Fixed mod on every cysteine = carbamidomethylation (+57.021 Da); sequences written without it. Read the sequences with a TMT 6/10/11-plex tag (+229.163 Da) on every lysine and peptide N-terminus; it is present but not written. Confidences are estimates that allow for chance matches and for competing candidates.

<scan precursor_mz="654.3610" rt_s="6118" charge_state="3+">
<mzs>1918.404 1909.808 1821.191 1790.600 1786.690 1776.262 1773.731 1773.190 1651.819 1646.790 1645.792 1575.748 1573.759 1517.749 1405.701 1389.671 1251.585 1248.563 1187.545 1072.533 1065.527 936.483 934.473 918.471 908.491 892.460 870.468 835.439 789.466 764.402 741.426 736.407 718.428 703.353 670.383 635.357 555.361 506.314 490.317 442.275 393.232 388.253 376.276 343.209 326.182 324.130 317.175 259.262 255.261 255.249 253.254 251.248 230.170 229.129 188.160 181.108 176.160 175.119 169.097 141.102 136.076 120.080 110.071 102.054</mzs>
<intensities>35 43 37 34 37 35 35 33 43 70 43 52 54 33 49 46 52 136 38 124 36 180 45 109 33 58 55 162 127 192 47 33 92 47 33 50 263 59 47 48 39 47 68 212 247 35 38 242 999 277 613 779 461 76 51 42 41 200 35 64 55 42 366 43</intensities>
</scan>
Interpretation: YIEEATVHADLNK
Estimated confidence: fairly high
Could also be: none
Theoretical neutral mass: 1960.0671 Da; Precursor error: -3.0 ppm; Intensity explained: 27%; Residues whose order the peaks leave open: V7-H8, D10-L11
Identified fragments: imm. E (102.054); imm. H (110.071); imm. Y (136.076); tag ion (230.170); y1 (376.276); b1 (393.232); y2 (490.317); b2 (506.314); b3 (635.357); y4 (718.428); a4 (736.407); b4 (764.402); y5 (789.466); b5 (835.439); a6 (908.491); b6-H2O (918.471); b6 (936.483)
Apparently also in the isolation window: WKDSDEADLVPAR (3+, m/z 654.02): y1 (175.119); y3 (343.209); y4 (442.275); y5 (555.361); y6 (670.383); y7 (741.426); y8 (870.468); y11 (1187.545); b8 (1405.701)

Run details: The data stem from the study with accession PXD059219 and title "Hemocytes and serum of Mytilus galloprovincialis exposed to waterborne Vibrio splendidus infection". The sample comes from Mytilus galloprovincialis. Experimental condition: run type: fraction series; material: hemocytes; tmt mix: 5 control and 5 Vibrio splendidus infected pools; fraction: high pH fraction 4. The peptides come from proteins digested with trypsin. Data were collected on LTQ Orbitrap Elite.